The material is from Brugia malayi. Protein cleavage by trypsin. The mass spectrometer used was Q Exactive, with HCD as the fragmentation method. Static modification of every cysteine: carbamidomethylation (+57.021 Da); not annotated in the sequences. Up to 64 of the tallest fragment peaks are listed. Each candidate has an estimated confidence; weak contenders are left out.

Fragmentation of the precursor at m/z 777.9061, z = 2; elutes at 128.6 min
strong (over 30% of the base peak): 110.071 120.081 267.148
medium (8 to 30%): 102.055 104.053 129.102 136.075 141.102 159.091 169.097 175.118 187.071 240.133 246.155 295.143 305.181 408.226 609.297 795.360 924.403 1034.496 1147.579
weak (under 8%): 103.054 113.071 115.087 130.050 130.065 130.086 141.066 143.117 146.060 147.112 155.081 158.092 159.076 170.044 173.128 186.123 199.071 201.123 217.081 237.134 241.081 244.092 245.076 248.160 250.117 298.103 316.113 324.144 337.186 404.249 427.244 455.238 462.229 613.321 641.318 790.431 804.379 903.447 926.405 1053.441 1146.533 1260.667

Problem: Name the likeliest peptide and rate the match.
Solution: FFILDEADSLVSAK
Assignment confidence: firm

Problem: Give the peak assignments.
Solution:
- 102.055: imm E
- 120.081: imm F
- 129.102: y1-H2O
- 130.086: y1-NH3
- 147.112: y1
- 201.123: y2-NH3
- 267.148: a2
- 295.143: b2
- 298.103: DEA-H2O internal
- 305.181: y3
- 316.113: DEA internal
- 404.249: y4
- 408.226: b3
- 790.431: y8
- 1034.496: y10
- 1147.579: y11
- 1260.667: y12
Probable co-eluting peptide: AFVHWYVGEGMEEGEFSEAR/3 at m/z 777.34, with y1 175.118, y2 246.155, b4 455.238, y4 462.229, y5 609.297, b5 641.318, y7 795.360, b6 804.379, b7 903.447, y8 924.403, y9 1053.441, b10 1146.533